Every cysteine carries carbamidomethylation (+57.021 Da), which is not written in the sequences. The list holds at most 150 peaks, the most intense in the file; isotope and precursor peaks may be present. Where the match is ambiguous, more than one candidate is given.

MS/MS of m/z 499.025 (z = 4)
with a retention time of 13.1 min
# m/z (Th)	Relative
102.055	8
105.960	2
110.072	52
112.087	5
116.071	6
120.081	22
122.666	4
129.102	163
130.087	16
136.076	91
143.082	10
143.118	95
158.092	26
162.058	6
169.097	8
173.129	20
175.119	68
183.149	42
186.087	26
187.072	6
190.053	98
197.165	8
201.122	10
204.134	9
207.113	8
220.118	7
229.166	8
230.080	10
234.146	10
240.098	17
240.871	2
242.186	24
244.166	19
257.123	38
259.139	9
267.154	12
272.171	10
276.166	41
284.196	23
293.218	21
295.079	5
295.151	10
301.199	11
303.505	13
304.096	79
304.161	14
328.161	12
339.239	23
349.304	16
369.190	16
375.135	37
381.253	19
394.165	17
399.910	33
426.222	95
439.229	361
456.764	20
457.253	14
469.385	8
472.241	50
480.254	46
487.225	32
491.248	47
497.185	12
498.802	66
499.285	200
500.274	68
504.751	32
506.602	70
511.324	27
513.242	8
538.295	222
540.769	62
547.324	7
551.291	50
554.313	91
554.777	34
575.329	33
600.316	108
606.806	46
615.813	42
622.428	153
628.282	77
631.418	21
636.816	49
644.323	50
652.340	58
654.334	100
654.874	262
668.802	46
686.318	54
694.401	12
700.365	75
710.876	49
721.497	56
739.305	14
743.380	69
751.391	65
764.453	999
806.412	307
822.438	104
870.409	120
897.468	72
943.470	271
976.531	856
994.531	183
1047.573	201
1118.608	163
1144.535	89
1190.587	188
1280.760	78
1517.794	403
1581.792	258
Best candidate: GLIKPIVQHHGQM[Oxidation]VYTR
Probability correct: 99%
Lower-ranked matches: n/a
Explained intensity: 35%; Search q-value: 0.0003; Source protein: 40S ribosomal protein S25 (CHLRE_08g382500v5, A8IZ36); Organism: Chlamydomonas reinhardtii; Measured neutral mass: 1992.071 Da; Order taken from the database: G1-I3, P5-I6, G11-Q12
Ions assigned:
175.119  y1
276.166  y2
439.229  y3
220.118  y3²⁺
538.295  y4
870.409  y7
1144.535  y9
1581.792  y13
284.196  b3
622.428  b6
721.497  b7
654.874  b12²⁺
158.092  y1-NH3
259.139  y2-NH3
806.412  y7-CH4SO
943.470  y8-CH4SO
628.282  y10-NH3²⁺
1517.794  y13-CH4SO
143.118  a2
339.239  internal IKP
575.329  internal PIVQH
110.072  immonium H
112.087  immonium R-NH3
136.076  immonium Y

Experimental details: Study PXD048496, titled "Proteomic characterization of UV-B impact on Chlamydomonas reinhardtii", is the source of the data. Species of origin: Chlamydomonas reinhardtii. The sample: material: cells, membrane-enriched pellet; treatment: control (UV-B blocked); time: 16 h; medium: High Salt Medium. The proteins were cleaved with trypsin. Spectrometer: Q Exactive HF.